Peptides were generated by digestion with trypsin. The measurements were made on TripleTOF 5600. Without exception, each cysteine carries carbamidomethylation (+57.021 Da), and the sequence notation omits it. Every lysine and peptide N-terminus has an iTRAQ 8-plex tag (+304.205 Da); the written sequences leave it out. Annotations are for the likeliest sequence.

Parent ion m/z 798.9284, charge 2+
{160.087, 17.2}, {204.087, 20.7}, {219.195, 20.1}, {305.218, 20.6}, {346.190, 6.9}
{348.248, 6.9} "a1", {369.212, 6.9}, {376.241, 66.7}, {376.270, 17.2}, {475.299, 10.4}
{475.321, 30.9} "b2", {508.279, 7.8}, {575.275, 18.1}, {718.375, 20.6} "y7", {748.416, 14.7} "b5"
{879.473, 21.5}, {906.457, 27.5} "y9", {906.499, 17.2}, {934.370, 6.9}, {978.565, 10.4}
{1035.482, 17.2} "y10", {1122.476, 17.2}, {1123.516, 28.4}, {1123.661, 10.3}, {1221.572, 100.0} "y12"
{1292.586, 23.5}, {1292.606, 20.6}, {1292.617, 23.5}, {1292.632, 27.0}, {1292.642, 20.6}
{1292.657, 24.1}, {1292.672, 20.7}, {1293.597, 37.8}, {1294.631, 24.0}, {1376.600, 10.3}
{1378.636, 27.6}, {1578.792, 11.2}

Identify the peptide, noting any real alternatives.
1. AVSEGMVGQTSAR 0.99

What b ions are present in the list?
b2 and b5.